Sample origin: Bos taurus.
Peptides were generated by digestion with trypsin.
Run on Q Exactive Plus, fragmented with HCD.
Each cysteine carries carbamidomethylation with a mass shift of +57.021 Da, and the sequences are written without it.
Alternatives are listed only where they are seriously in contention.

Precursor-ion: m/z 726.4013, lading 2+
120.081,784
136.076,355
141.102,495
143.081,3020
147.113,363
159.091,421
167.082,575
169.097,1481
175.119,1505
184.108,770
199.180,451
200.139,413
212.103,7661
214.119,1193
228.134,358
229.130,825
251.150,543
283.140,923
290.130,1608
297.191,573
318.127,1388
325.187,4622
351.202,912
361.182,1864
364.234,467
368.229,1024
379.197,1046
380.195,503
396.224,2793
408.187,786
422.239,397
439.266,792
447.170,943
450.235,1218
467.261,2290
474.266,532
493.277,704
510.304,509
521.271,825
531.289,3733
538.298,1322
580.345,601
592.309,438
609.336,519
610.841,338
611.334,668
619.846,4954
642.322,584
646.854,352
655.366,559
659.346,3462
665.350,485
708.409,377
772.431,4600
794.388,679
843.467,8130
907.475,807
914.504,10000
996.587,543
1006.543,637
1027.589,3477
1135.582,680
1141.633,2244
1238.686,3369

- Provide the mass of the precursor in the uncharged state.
  From (m/z − 1.00728) × 2 we get 1450.788 Da.

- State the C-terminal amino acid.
  Arginine (R).

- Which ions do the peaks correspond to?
  175.12 (y1); 361.18 (y3); 474.27 (y4); 531.29 (y5); 659.35 (y6); 772.43 (y7); 843.47 (y8); 422.24 (y8^2+); 914.50 (y9); 1027.59 (y10); 1141.63 (y11); 1238.69 (y12); 619.85 (y12^2+); 655.37 (y13^2+); 143.08 (b2); 214.12 (b3); 538.30 (b6); 609.34 (b7); 642.32 (y6-NH3); 610.84 (y12-H2O^2+); 611.33 (y12-NH3^2+); 646.85 (y13-NH3^2+); 408.19 (b5-NH3); 521.27 (b6-NH3); 592.31 (b7-NH3); 510.30 (a6); 141.10 (internal-AP-CO); 169.10 (internal-AP); 184.11 (internal-PN-CO); 200.14 (internal-NL-CO); 212.10 (internal-PN); 228.13 (internal-NL); 283.14 (internal-APN); 325.19 (internal-PNL); 396.22 (internal-APNL); 467.26 (internal-PNLAA); 580.35 (internal-PNLAAL)

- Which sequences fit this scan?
  AAAPNLAALQGLGER, 99%
Likely also present: MWEVLESTTQTK/2 at m/z 726.86, with 147.11 (y1); 318.13 (b2); 447.17 (b3); 665.35 (y6); 794.39 (y7); 907.48 (y8); 1006.54 (y9); 1135.58 (y10)